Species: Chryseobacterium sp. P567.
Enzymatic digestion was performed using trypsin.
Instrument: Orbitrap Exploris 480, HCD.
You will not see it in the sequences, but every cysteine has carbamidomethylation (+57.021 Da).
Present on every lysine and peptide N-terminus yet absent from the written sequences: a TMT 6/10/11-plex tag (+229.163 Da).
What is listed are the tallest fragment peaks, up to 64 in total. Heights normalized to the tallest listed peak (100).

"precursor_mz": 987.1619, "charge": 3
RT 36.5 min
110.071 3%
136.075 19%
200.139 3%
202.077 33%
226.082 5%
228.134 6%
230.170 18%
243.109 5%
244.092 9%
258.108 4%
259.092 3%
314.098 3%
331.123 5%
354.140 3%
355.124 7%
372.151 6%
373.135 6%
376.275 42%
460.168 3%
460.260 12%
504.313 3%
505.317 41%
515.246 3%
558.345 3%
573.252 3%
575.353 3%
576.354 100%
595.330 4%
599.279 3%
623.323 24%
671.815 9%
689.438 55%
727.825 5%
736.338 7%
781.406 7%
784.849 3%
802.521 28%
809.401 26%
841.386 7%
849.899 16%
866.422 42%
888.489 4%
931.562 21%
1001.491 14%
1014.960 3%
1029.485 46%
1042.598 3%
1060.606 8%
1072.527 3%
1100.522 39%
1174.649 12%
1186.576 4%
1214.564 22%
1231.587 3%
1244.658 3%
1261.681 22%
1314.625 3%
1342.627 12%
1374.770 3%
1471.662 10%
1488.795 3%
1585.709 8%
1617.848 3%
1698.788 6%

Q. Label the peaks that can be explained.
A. 376.275 = y1 +K, 505.317 = y2 +E, 576.354 = y3 +A, 689.438 = y4 +I, 802.521 = y5 +L, 931.562 = y6 +E, 1060.606 = y7 +E, 1174.649 = y8 +N, 1261.681 = y9 +S, 1374.770 = y10 +L, 1488.795 = y11 +N, 1617.848 = y12 +E, 460.260 = b2 +TE, 623.323 = b3 +Y, 809.401 = b4 +W, 866.422 = b5 +G, 1029.485 = b6 +Y, 1100.522 = b7 +A, 1214.564 = b8 +N, 1342.627 = b9 +Q, 1471.662 = b10 +E, 1585.709 = b11 +N, 1698.788 = b12 +L, 558.345 = y3-H2O, 1042.598 = y7-H2O, 1244.658 = y9-NH3, 595.330 = a3, 781.406 = a4, 1001.491 = a6, 1072.527 = a7, 1186.576 = a8, 1314.625 = a9, 200.139 = internal NL-CO, 226.082 = internal EN-H2O, 228.134 = internal NL, 243.109 = internal NQ, 244.092 = internal EN, 258.108 = internal QE, 259.092 = internal EE, 331.123 = internal SNE, 354.140 = internal NQE-H2O, 355.124 = internal NEE-H2O, 372.151 = internal NQE, 373.135 = internal NEE, 460.168 = internal SNEE, 136.075 = imm(Y), 230.170 = whole tag

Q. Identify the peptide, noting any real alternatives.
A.
1. TEYWGYANQENLSNEELIAEK [99%]

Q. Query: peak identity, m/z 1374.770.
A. Peak at m/z 1374.770, assigned y10: the last 10 residues (LSNEELIAEK), charge 1+.